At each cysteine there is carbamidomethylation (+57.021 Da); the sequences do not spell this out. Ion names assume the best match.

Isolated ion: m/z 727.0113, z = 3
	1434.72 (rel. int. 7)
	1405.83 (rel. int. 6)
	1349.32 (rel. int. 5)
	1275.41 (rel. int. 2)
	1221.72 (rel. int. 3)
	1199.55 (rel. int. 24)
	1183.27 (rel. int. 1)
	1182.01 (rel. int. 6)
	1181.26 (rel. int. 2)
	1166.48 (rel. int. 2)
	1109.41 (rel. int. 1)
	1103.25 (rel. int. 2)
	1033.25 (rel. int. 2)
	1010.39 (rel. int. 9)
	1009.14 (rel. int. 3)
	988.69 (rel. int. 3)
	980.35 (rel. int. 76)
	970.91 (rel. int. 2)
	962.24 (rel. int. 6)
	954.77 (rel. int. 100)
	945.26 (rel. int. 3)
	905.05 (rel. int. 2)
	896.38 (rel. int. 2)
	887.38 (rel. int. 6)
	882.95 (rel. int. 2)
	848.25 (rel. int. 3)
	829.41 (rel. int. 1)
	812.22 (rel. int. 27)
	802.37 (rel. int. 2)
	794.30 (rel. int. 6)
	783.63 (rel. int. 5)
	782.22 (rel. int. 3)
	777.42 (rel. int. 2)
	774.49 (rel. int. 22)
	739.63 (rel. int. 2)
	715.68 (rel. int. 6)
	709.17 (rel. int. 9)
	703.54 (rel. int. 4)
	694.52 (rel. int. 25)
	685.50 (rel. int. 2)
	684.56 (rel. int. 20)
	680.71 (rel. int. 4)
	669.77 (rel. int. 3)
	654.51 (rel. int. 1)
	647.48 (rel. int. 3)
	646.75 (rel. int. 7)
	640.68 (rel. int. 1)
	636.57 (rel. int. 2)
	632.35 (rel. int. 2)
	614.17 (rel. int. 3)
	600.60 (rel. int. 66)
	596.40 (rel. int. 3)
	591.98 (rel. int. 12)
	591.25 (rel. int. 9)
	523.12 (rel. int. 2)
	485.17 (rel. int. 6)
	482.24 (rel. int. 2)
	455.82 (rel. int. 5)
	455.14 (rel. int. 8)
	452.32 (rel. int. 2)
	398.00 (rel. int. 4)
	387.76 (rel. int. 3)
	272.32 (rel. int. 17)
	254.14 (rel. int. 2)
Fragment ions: 272.32 [y2], 485.17 [y4], 614.17 [y5], 387.76 [y6 2+], 887.38 [y7], 1199.55 [y10], 600.60 [y10 2+], 684.56 [y12 2+], 398.00 [b5], 812.22 [b9], 980.35 [b11], 646.75 [b14 2+], 703.54 [b15 2+], 954.77 [b19 2+], 254.14 [y2-H2O], 591.25 [y10-H2O 2+], 794.30 [b9-H2O], 694.52 [b15-H2O 2+], 774.49 [y6 or b16-H2O 2+]
Candidates, best first: {"PAATGGNDQPAPNTICENVPR": 0.99}
PTMs: only the fixed ones
Chemical formula: C89H143N29O33S
Calculated monoisotopic mass: 2178.0124 Da
Bond coverage: 8 of 20
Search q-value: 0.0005
Organism: Nephila pilipes
Residues the ladder does not order: P1-G5, G6-Q9, P10-A11, P12-T14, N18-V19, P20-R21

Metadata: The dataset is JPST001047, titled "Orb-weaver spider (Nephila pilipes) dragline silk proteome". The sample was sourced from Nephila pilipes. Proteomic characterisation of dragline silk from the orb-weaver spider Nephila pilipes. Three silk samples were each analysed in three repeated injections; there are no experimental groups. Recorded for this sample: material: dragline silk. Cleavage enzyme: trypsin. Data were collected on LTQ Orbitrap. Fragments were measured at unit resolution, so match them within 0.5 m/z.